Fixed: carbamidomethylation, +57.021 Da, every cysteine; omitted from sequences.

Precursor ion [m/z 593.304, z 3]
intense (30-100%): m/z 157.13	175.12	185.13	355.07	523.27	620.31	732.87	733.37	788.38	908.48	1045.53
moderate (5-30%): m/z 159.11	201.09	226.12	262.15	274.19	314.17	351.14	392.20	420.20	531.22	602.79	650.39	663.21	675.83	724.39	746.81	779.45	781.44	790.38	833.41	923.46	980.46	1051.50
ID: IAEPQGHHEEFSIKR (prob. 99%)
Calculated monoisotopic mass: 1776.8907 Da | Share of listed intensity explained: 76% | Bond coverage: 8 of 14 | Order not shown by the fragments: I1-A2, P4-Q5, G6-H7, F11-K14
Fragment assignments:
157.13  a2
175.12  y1
185.13  b2
201.09  internal-AE
226.12  internal-PQ
314.17  b3
420.20  internal-PQGH
523.27  y8 2+
620.31  y10 2+
650.39  y5
675.83  y11-NH3 2+
732.87  y12 2+
733.37  b7
779.45  y6
788.38  y13-H2O 2+
908.48  y7
1045.53  y8

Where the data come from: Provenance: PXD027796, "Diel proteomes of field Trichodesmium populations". The enzyme used for digestion was trypsin. Spectra from Q Exactive HF.